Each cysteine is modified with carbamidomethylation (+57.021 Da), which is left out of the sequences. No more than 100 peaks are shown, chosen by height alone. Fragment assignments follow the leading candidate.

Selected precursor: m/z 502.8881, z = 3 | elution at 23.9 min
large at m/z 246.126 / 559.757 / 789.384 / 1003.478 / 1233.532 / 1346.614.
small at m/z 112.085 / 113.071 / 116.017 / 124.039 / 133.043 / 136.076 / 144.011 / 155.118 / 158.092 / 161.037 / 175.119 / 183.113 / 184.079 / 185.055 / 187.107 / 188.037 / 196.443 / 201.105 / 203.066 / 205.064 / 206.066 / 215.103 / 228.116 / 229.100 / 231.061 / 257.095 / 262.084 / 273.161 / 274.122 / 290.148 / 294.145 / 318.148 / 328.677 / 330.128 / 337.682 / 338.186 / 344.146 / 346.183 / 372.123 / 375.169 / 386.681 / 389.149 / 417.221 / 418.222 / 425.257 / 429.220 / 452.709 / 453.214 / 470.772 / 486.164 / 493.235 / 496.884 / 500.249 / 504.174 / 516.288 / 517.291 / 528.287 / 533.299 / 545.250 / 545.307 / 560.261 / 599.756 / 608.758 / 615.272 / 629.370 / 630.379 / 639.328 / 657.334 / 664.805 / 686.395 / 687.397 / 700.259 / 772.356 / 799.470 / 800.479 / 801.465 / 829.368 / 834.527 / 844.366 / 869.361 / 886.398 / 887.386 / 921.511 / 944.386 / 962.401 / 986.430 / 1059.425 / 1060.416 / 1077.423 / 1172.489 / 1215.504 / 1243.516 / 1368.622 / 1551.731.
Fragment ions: y1 +R (175.119) | y2 +D (290.148) | y4^2 +VR (273.161) | y5^2 +E (337.682) | y6 +D (789.384) | y7^2 +D (452.709) | y8 +V (1003.478) | y9^2 +D (559.757) | y10 +D (1233.532) | y11 +L (1346.614) | b2 +CL (274.122) | b3 +D (389.149) | y1-NH3 (158.092) | y3-NH3 (429.220) | y4-NH3 (528.287) | y5-NH3 (657.334) | y5-H2O^2 (328.677) | y6-NH3 (772.356) | y6-NH3^2 (386.681) | y7-H2O (886.398) | y7-NH3 (887.386) | y8-H2O^2 (493.235) | y10-NH3^2 (608.758) | y11-H2O^2 (664.805) | b4-H2O (486.164) | b6-H2O (700.259) | a1 (133.043) | a2 (246.126) | precursor-H2O^3 (496.884) | internal-DV-CO (187.107) | internal-DD-CO (203.066) | internal-DV (215.103) | internal-DD (231.061) | internal-DDV (330.128) | internal-LDD (344.146) | internal-DEVR (500.249) | y5^2 M+1 (338.186) | y7^2 M+1 (453.214) | y9^2 M+1 (560.261)
Best hit: CLDDVDDEVRDR
Est. probability: 0.99
Formula: C58H95N19O26S | Precursor error: +0.6 ppm | Matched intensity: 62% | Backbone bonds with an ion: 10 of 11 | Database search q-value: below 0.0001 | Protein: Coatomer subunit gamma (SMACR_05435, A0A8S8ZPL8) | Protein positions: 535-546 | Measured neutral mass: 1505.642 Da

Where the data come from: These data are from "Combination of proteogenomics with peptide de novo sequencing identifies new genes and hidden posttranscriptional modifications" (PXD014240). Source organism: Sordaria macrospora. The protease here was trypsin.